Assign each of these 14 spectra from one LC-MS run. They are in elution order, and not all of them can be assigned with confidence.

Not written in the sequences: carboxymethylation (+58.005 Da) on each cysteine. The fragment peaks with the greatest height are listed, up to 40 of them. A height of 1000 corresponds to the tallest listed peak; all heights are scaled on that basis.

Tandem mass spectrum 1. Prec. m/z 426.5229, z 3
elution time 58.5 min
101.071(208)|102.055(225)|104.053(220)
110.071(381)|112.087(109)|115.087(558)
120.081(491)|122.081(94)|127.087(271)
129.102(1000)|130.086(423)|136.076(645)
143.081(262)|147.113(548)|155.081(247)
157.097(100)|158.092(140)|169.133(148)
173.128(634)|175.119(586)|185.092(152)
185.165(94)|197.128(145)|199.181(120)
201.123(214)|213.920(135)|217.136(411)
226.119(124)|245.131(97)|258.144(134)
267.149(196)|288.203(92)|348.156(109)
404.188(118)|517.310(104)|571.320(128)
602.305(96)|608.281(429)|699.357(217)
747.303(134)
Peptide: AAGSDKFCYEK as its M+1 isotope
Certainty: 0.80
Fragment ions:
101.071(208) = n/a|102.055(225) = immonium E|104.053(220) = n/a
110.071(381) = n/a|112.087(109) = n/a|115.087(558) = a2
120.081(491) = immonium F|122.081(94) = n/a|127.087(271) = n/a
129.102(1000) = y1-18|130.086(423) = y1-17|136.076(645) = immonium Y
143.081(262) = b2|147.113(548) = y1|155.081(247) = n/a
157.097(100) = n/a|158.092(140) = n/a|169.133(148) = n/a
173.128(634) = n/a|175.119(586) = n/a|185.092(152) = n/a
185.165(94) = n/a|197.128(145) = n/a|199.181(120) = n/a
201.123(214) = n/a|213.920(135) = n/a|217.136(411) = n/a
226.119(124) = n/a|245.131(97) = n/a|258.144(134) = y2-18
267.149(196) = n/a|288.203(92) = n/a|348.156(109) = n/a
404.188(118) = n/a|517.310(104) = n/a|571.320(128) = n/a
602.305(96) = n/a|608.281(429) = n/a|699.357(217) = n/a
747.303(134) = y5

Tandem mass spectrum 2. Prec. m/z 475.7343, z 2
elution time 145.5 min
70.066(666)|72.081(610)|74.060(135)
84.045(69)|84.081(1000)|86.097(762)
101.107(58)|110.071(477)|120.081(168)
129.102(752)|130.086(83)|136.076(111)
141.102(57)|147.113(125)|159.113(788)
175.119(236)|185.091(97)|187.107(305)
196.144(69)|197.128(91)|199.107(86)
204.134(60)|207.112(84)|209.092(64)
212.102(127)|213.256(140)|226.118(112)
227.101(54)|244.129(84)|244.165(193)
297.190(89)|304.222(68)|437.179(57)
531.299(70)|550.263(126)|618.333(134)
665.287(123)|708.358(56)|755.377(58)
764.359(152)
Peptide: SVVDLTCR
Certainty: 0.85
Fragment ions:
70.066(666) = n/a|72.081(610) = immonium V|74.060(135) = immonium T
84.045(69) = n/a|84.081(1000) = n/a|86.097(762) = immonium L/I
101.107(58) = n/a|110.071(477) = n/a|120.081(168) = n/a
129.102(752) = n/a|130.086(83) = n/a|136.076(111) = n/a
141.102(57) = n/a|147.113(125) = n/a|159.113(788) = a2
175.119(236) = y1|185.091(97) = n/a|187.107(305) = b2
196.144(69) = n/a|197.128(91) = n/a|199.107(86) = n/a
204.134(60) = n/a|207.112(84) = n/a|209.092(64) = n/a
212.102(127) = n/a|213.256(140) = n/a|226.118(112) = n/a
227.101(54) = n/a|244.129(84) = n/a|244.165(193) = n/a
297.190(89) = n/a|304.222(68) = n/a|437.179(57) = y3
531.299(70) = n/a|550.263(126) = y4|618.333(134) = n/a
665.287(123) = y5|708.358(56) = n/a|755.377(58) = n/a
764.359(152) = y6

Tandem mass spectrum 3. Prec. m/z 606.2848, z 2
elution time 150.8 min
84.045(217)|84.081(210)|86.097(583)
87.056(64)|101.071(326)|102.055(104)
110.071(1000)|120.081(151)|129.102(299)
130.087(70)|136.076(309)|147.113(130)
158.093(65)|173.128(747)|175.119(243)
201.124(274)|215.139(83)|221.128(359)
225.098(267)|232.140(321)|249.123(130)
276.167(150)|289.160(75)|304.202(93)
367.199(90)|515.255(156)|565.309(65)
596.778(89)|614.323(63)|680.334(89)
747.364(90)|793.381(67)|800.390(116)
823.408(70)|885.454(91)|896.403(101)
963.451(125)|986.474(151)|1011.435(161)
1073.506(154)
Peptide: SLDSEDLYNR
Certainty: 0.99
Fragment ions:
84.045(217) = immonium E-18|84.081(210) = n/a|86.097(583) = immonium L/I
87.056(64) = immonium N|101.071(326) = n/a|102.055(104) = immonium E
110.071(1000) = n/a|120.081(151) = n/a|129.102(299) = n/a
130.087(70) = n/a|136.076(309) = immonium Y|147.113(130) = n/a
158.093(65) = y1-17|173.128(747) = a2|175.119(243) = y1
201.124(274) = b2|215.139(83) = n/a|221.128(359) = n/a
225.098(267) = n/a|232.140(321) = n/a|249.123(130) = n/a
276.167(150) = n/a|289.160(75) = y2|304.202(93) = n/a
367.199(90) = n/a|515.255(156) = n/a|565.309(65) = y4
596.778(89) = n/a|614.323(63) = n/a|680.334(89) = y5
747.364(90) = n/a|793.381(67) = n/a|800.390(116) = n/a
823.408(70) = n/a|885.454(91) = n/a|896.403(101) = y7
963.451(125) = n/a|986.474(151) = n/a|1011.435(161) = y8
1073.506(154) = n/a

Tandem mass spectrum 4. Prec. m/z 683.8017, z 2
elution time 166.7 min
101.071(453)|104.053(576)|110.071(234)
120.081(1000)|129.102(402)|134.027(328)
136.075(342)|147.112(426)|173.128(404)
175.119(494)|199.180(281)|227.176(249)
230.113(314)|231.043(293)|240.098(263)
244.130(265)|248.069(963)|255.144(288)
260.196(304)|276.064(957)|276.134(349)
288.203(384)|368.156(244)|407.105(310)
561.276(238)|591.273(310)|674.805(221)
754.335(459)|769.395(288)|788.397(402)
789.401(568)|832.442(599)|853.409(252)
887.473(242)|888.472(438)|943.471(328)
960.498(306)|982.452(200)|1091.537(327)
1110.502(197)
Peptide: NCMQTDNLELK
Certainty: 0.99
Fragment ions:
101.071(453) = immonium Q|104.053(576) = immonium M|110.071(234) = n/a
120.081(1000) = n/a|129.102(402) = y1-18|134.027(328) = n/a
136.075(342) = n/a|147.112(426) = y1|173.128(404) = n/a
175.119(494) = n/a|199.180(281) = n/a|227.176(249) = n/a
230.113(314) = n/a|231.043(293) = n/a|240.098(263) = n/a
244.130(265) = n/a|248.069(963) = a2|255.144(288) = n/a
260.196(304) = y2|276.064(957) = b2|276.134(349) = n/a
288.203(384) = n/a|368.156(244) = n/a|407.105(310) = b3
561.276(238) = n/a|591.273(310) = n/a|674.805(221) = n/a
754.335(459) = n/a|769.395(288) = n/a|788.397(402) = n/a
789.401(568) = n/a|832.442(599) = y7|853.409(252) = n/a
887.473(242) = n/a|888.472(438) = n/a|943.471(328) = y8-17
960.498(306) = y8|982.452(200) = n/a|1091.537(327) = y9
1110.502(197) = n/a

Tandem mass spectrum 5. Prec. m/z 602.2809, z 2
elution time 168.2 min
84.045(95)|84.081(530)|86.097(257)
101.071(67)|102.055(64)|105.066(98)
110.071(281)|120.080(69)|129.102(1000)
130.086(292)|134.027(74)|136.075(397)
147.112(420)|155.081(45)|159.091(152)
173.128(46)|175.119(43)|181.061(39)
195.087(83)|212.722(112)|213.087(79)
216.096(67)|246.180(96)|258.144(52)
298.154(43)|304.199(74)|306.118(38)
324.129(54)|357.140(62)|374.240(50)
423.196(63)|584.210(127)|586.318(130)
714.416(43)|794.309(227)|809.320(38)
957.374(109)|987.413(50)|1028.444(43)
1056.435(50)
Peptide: DRDMFEYVK as its M+1 isotope
Certainty: 0.60
Fragment ions:
84.045(95) = immonium E-18|84.081(530) = immonium K-17|86.097(257) = n/a
101.071(67) = n/a|102.055(64) = immonium E|105.066(98) = n/a
110.071(281) = n/a|120.080(69) = immonium F|129.102(1000) = y1-18
130.086(292) = y1-17|134.027(74) = n/a|136.075(397) = immonium Y
147.112(420) = y1|155.081(45) = n/a|159.091(152) = n/a
173.128(46) = n/a|175.119(43) = n/a|181.061(39) = n/a
195.087(83) = n/a|212.722(112) = n/a|213.087(79) = n/a
216.096(67) = n/a|246.180(96) = y2|258.144(52) = n/a
298.154(43) = n/a|304.199(74) = n/a|306.118(38) = n/a
324.129(54) = n/a|357.140(62) = n/a|374.240(50) = n/a
423.196(63) = n/a|584.210(127) = n/a|586.318(130) = n/a
714.416(43) = n/a|794.309(227) = b6|809.320(38) = n/a
957.374(109) = b7|987.413(50) = n/a|1028.444(43) = a8
1056.435(50) = b8

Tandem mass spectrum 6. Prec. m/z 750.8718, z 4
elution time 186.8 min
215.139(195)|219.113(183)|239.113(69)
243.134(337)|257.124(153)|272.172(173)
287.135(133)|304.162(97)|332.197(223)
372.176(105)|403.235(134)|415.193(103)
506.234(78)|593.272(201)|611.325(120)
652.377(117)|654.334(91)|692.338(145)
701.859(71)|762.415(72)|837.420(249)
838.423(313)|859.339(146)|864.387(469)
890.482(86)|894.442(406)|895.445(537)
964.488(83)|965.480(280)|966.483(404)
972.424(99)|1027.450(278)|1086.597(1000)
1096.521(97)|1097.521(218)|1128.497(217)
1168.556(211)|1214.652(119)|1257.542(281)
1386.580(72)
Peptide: unassigned

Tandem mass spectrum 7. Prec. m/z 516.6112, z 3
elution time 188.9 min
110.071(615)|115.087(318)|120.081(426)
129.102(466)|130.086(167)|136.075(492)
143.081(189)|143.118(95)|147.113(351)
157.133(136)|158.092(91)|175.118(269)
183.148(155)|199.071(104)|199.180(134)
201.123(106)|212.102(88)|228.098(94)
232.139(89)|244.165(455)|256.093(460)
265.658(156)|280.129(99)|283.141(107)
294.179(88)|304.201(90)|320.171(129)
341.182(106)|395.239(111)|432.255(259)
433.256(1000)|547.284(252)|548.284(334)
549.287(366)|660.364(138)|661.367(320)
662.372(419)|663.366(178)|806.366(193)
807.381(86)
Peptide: YRLPPLSSQEMPK as its M+2 isotope
Certainty: 0.99
Fragment ions:
110.071(615) = n/a|115.087(318) = n/a|120.081(426) = n/a
129.102(466) = y1-18|130.086(167) = y1-17|136.075(492) = immonium Y
143.081(189) = n/a|143.118(95) = n/a|147.113(351) = y1
157.133(136) = n/a|158.092(91) = n/a|175.118(269) = n/a
183.148(155) = n/a|199.071(104) = n/a|199.180(134) = n/a
201.123(106) = n/a|212.102(88) = n/a|228.098(94) = n/a
232.139(89) = n/a|244.165(455) = y2|256.093(460) = n/a
265.658(156) = b4^2|280.129(99) = n/a|283.141(107) = n/a
294.179(88) = n/a|304.201(90) = n/a|320.171(129) = b2
341.182(106) = n/a|395.239(111) = n/a|432.255(259) = n/a
433.256(1000) = b3|547.284(252) = n/a|548.284(334) = n/a
549.287(366) = n/a|660.364(138) = n/a|661.367(320) = n/a
662.372(419) = n/a|663.366(178) = n/a|806.366(193) = y7
807.381(86) = n/a

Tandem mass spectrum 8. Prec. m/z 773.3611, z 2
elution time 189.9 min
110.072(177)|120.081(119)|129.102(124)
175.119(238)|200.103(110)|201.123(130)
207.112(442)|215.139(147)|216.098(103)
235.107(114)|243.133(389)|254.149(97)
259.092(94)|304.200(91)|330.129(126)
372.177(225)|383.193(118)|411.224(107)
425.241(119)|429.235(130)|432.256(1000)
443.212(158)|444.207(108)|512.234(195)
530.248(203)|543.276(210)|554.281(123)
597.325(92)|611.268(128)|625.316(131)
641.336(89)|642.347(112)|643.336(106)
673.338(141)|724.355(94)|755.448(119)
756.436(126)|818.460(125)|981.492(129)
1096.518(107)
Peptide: SFNTDGSLLTTTCK
Certainty: 0.90
Fragment ions:
110.072(177) = n/a|120.081(119) = immonium F|129.102(124) = y1-18
175.119(238) = n/a|200.103(110) = n/a|201.123(130) = n/a
207.112(442) = a2|215.139(147) = n/a|216.098(103) = n/a
235.107(114) = b2|243.133(389) = n/a|254.149(97) = n/a
259.092(94) = n/a|304.200(91) = n/a|330.129(126) = n/a
372.177(225) = n/a|383.193(118) = n/a|411.224(107) = n/a
425.241(119) = n/a|429.235(130) = n/a|432.256(1000) = n/a
443.212(158) = n/a|444.207(108) = n/a|512.234(195) = n/a
530.248(203) = n/a|543.276(210) = n/a|554.281(123) = n/a
597.325(92) = n/a|611.268(128) = y5|625.316(131) = n/a
641.336(89) = n/a|642.347(112) = n/a|643.336(106) = n/a
673.338(141) = n/a|724.355(94) = y6|755.448(119) = n/a
756.436(126) = n/a|818.460(125) = n/a|981.492(129) = y9
1096.518(107) = y10

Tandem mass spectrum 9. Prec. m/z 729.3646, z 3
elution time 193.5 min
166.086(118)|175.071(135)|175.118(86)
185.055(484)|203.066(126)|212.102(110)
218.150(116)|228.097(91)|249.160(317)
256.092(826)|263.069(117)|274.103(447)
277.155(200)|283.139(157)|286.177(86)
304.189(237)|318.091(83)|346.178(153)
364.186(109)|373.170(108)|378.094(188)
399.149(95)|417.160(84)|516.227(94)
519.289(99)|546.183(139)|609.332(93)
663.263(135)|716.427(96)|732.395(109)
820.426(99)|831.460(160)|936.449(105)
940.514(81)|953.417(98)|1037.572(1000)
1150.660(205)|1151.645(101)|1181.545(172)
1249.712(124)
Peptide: DSAVM[+15.9949]DDSVVIPSHQVSALAK as its M+1 isotope
Certainty: 0.90
Fragment ions:
166.086(118) = n/a|175.071(135) = a2|175.118(86) = n/a
185.055(484) = b2-18|203.066(126) = b2|212.102(110) = n/a
218.150(116) = y2|228.097(91) = n/a|249.160(317) = n/a
256.092(826) = b3-18|263.069(117) = internal-M[+15.9949]D|274.103(447) = b3
277.155(200) = n/a|283.139(157) = n/a|286.177(86) = y6-17^2
304.189(237) = n/a|318.091(83) = internal-DDS|346.178(153) = n/a
364.186(109) = n/a|373.170(108) = b4|378.094(188) = internal-M[+15.9949]DD
399.149(95) = n/a|417.160(84) = internal-DDSV|516.227(94) = n/a
519.289(99) = y10^2|546.183(139) = n/a|609.332(93) = n/a
663.263(135) = n/a|716.427(96) = y7|732.395(109) = n/a
820.426(99) = n/a|831.460(160) = n/a|936.449(105) = n/a
940.514(81) = y9|953.417(98) = n/a|1037.572(1000) = y10
1150.660(205) = y11|1151.645(101) = n/a|1181.545(172) = n/a
1249.712(124) = y12

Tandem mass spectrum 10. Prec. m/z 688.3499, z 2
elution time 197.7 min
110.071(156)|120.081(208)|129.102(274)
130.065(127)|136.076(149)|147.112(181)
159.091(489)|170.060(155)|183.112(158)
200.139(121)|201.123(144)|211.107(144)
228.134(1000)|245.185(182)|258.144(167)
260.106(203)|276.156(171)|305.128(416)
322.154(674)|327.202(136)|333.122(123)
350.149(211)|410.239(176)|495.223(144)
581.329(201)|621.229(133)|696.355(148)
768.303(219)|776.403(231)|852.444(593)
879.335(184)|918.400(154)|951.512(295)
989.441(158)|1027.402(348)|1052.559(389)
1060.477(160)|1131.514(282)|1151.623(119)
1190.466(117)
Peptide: KSESEVEEAAAII
Certainty: 0.70
Fragment ions:
110.071(156) = n/a|120.081(208) = n/a|129.102(274) = n/a
130.065(127) = n/a|136.076(149) = n/a|147.112(181) = n/a
159.091(489) = n/a|170.060(155) = n/a|183.112(158) = n/a
200.139(121) = n/a|201.123(144) = n/a|211.107(144) = n/a
228.134(1000) = n/a|245.185(182) = y2|258.144(167) = n/a
260.106(203) = n/a|276.156(171) = n/a|305.128(416) = n/a
322.154(674) = n/a|327.202(136) = n/a|333.122(123) = n/a
350.149(211) = n/a|410.239(176) = n/a|495.223(144) = b9^2
581.329(201) = n/a|621.229(133) = n/a|696.355(148) = n/a
768.303(219) = n/a|776.403(231) = n/a|852.444(593) = n/a
879.335(184) = n/a|918.400(154) = b8|951.512(295) = n/a
989.441(158) = b9|1027.402(348) = n/a|1052.559(389) = n/a
1060.477(160) = b10|1131.514(282) = b11|1151.623(119) = n/a
1190.466(117) = n/a

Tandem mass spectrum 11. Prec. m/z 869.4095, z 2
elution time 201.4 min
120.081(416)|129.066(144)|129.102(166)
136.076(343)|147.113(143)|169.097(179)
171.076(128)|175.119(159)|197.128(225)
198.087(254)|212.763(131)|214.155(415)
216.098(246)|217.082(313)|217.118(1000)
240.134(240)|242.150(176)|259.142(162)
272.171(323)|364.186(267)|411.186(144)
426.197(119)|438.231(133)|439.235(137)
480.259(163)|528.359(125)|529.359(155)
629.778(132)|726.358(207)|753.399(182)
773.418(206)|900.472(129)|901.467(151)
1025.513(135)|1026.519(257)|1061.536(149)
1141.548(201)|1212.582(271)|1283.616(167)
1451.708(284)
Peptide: ASGAPAAADGFQN[+0.9840]VFTGR
Certainty: 0.70
Next best: ASGAPAAADGFQ[+0.9840]NVFTGR (confidence 0.10)
Fragment ions for the first candidate:
120.081(416) = immonium F|129.066(144) = n/a|129.102(166) = n/a
136.076(343) = n/a|147.113(143) = n/a|169.097(179) = n/a
171.076(128) = n/a|175.119(159) = y1|197.128(225) = n/a
198.087(254) = b3-18|212.763(131) = n/a|214.155(415) = n/a
216.098(246) = b3|217.082(313) = n/a|217.118(1000) = n/a
240.134(240) = n/a|242.150(176) = n/a|259.142(162) = n/a
272.171(323) = n/a|364.186(267) = n/a|411.186(144) = n/a
426.197(119) = n/a|438.231(133) = n/a|439.235(137) = n/a
480.259(163) = y4|528.359(125) = n/a|529.359(155) = n/a
629.778(132) = n/a|726.358(207) = y14^2|753.399(182) = n/a
773.418(206) = n/a|900.472(129) = n/a|901.467(151) = n/a
1025.513(135) = n/a|1026.519(257) = y9|1061.536(149) = n/a
1141.548(201) = y10|1212.582(271) = y11|1283.616(167) = y12
1451.708(284) = y14

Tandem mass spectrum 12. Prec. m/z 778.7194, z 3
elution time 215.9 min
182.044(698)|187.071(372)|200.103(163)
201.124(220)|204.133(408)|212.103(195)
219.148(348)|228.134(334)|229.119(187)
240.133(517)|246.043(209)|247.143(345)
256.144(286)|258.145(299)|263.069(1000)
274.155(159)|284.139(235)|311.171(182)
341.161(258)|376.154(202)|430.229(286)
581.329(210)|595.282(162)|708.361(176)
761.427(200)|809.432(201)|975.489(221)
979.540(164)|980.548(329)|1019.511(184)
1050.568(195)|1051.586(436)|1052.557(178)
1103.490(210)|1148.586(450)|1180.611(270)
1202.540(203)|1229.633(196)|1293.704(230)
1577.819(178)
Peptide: GEVPCTVTTASPLEEATLSELK as its M+1 isotope
Certainty: 0.45
Fragment ions:
182.044(698) = n/a|187.071(372) = b2|200.103(163) = n/a
201.124(220) = n/a|204.133(408) = n/a|212.103(195) = n/a
219.148(348) = n/a|228.134(334) = n/a|229.119(187) = n/a
240.133(517) = n/a|246.043(209) = n/a|247.143(345) = n/a
256.144(286) = n/a|258.145(299) = a3|263.069(1000) = n/a
274.155(159) = n/a|284.139(235) = n/a|311.171(182) = n/a
341.161(258) = n/a|376.154(202) = n/a|430.229(286) = n/a
581.329(210) = n/a|595.282(162) = n/a|708.361(176) = n/a
761.427(200) = y7|809.432(201) = n/a|975.489(221) = n/a
979.540(164) = n/a|980.548(329) = n/a|1019.511(184) = y9
1050.568(195) = n/a|1051.586(436) = n/a|1052.557(178) = n/a
1103.490(210) = n/a|1148.586(450) = n/a|1180.611(270) = n/a
1202.540(203) = n/a|1229.633(196) = n/a|1293.704(230) = n/a
1577.819(178) = n/a

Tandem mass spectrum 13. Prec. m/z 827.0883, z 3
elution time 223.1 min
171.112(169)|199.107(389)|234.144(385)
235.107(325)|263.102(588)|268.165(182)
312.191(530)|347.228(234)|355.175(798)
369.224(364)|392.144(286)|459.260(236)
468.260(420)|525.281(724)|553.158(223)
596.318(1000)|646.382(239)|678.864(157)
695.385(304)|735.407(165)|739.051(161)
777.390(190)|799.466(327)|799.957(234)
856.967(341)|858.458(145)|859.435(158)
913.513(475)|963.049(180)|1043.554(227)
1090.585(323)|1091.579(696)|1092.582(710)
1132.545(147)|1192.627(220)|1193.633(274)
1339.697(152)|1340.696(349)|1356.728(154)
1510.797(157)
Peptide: FDECVLDKLGWVRPDLGELSK as its M+2 isotope
Certainty: 0.99
Fragment ions:
171.112(169) = n/a|199.107(389) = n/a|234.144(385) = y2
235.107(325) = a2|263.102(588) = b2|268.165(182) = n/a
312.191(530) = n/a|347.228(234) = y3|355.175(798) = n/a
369.224(364) = n/a|392.144(286) = b3|459.260(236) = n/a
468.260(420) = n/a|525.281(724) = n/a|553.158(223) = b4
596.318(1000) = n/a|646.382(239) = y6|678.864(157) = y12^2
695.385(304) = n/a|735.407(165) = y13^2|739.051(161) = y19^3
777.390(190) = y20^3|799.466(327) = y14^2|799.957(234) = n/a
856.967(341) = y15^2|858.458(145) = y8|859.435(158) = n/a
913.513(475) = y16^2|963.049(180) = y17^2|1043.554(227) = y18^2
1090.585(323) = n/a|1091.579(696) = n/a|1092.582(710) = n/a
1132.545(147) = n/a|1192.627(220) = n/a|1193.633(274) = n/a
1339.697(152) = y12-17|1340.696(349) = y12-17 13C|1356.728(154) = y12
1510.797(157) = n/a

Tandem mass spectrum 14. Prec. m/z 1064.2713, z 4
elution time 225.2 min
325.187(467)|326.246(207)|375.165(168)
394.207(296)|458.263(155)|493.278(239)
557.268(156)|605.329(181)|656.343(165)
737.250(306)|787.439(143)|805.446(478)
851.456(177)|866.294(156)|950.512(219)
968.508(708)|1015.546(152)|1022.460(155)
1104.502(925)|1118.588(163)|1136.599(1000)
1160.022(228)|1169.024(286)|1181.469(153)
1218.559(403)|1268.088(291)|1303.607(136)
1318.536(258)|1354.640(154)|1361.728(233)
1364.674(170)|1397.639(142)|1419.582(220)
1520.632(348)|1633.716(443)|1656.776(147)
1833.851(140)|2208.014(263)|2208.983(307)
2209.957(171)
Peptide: no reliable match

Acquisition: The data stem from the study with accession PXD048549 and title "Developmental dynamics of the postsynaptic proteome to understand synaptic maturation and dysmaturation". Organisms in this study: Callithrix jacchus and Mus musculus. Conditions of this sample: health: normal; time: adult; extract: postsynaptic density fraction. Enzymatic digestion was performed using trypsin. MS2 spectra: HCD, acquired on Q Exactive HF-X.